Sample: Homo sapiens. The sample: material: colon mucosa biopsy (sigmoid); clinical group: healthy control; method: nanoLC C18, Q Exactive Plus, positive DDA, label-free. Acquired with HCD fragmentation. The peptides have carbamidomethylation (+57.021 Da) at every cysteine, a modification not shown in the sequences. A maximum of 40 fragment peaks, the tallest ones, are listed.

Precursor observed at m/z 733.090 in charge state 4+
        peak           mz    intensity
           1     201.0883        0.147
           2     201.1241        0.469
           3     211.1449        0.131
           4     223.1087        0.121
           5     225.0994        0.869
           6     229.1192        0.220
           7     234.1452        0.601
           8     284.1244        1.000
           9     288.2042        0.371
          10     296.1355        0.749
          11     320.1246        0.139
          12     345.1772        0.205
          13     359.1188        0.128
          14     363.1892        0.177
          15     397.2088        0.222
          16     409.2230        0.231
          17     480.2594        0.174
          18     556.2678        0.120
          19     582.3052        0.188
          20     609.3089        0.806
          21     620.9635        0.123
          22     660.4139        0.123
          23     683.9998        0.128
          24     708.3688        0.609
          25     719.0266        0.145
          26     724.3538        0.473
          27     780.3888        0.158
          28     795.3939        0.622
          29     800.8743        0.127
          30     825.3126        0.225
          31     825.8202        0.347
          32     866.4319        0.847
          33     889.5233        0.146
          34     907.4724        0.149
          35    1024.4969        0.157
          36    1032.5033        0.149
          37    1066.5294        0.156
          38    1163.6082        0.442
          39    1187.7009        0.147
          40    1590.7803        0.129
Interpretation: [Acetyl]-HCIAEVENDEMPADLPSLAADFVESK
Estimated probability: 90%
Molecular formula: C125H193N31O46S2 | Theoretical neutral mass: 2928.3157 Da | Matched intensity: 41% | Cleavages seen: 7 of 25 | Protein: Albumin (ALB, P02768) | Protein's organism: Homo sapiens | Order taken from the database: H1-L15, S17-L18, D21-V23, S25-K26
Fragment assignments: 234.1452 -> y2; 284.1244 -> int. PAD; 345.1772 -> y3-H2O; 359.1188 -> int. END; 363.1892 -> y3; 397.2088 -> int. PADL; 582.3052 -> y11++; 724.3538 -> y6; 795.3939 -> y7; 866.4319 -> y8; 1066.5294 -> y10; 1163.6082 -> y11